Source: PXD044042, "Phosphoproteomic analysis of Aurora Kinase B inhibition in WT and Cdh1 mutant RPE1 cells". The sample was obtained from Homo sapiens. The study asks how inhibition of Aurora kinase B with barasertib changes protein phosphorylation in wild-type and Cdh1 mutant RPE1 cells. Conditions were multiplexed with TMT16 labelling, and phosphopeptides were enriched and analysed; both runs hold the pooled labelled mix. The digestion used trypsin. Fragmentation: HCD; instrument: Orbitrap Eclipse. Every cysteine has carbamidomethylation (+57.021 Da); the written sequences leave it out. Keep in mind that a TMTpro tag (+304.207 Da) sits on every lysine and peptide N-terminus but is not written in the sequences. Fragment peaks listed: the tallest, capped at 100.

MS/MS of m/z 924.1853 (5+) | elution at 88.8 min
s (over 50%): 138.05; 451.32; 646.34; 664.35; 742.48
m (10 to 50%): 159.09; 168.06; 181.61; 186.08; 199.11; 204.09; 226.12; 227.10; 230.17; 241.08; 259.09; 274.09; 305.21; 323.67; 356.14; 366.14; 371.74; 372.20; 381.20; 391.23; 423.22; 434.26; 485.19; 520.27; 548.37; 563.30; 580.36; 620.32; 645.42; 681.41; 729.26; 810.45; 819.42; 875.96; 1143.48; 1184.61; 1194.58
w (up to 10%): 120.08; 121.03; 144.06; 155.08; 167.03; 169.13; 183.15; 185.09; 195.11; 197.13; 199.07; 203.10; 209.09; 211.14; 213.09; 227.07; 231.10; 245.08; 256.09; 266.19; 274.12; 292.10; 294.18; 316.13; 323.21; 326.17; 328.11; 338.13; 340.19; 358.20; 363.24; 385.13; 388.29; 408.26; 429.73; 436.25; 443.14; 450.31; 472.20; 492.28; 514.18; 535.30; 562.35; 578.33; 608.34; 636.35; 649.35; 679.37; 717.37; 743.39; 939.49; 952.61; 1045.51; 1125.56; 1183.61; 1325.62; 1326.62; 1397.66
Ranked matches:
- EETPPPVEPEEEEDT[+79.9663]EDAGLDDWEAMAS[+79.9663]DEETEK (fairly high)
Calculated mass: 4615.8895 Da; Backbone bonds with an ion: 9 of 33; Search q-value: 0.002; Source protein: Eukaryotic translation initiation factor 5B (EIF5B, O60841); Protein positions: 484-517; Species: Homo sapiens; Precursor neutral mass: 4615.890 Da
Fragment annotation:
Imm-W 159.09
int(PPV) 294.18
intact tag 305.21
int(PVE) 326.17
int(EPE-H2O) 338.13
int(EPE) 356.14
int(PPPV) 391.23
int(PPVE) 423.22
b1+ 434.26
y1+ 451.32
int(EPEE) 485.19
int(PPPVE) 520.27
a2+ 535.30
y2-H2O+ 562.35
b2+ 563.30
y2+ 580.36
a3+ 636.35
b3-H2O+ 646.34
b3+ 664.35
y3+ 681.41
int(PEEEED) 729.26
b4-H2O+ 743.39
y4+ 810.45
y5+ 939.49
b8+ 1183.61
b8+ iso1 1184.61
y8-H3PO4+ 1194.58
y9-H3PO4+ 1325.62
y9-H3PO4+ iso1 1326.62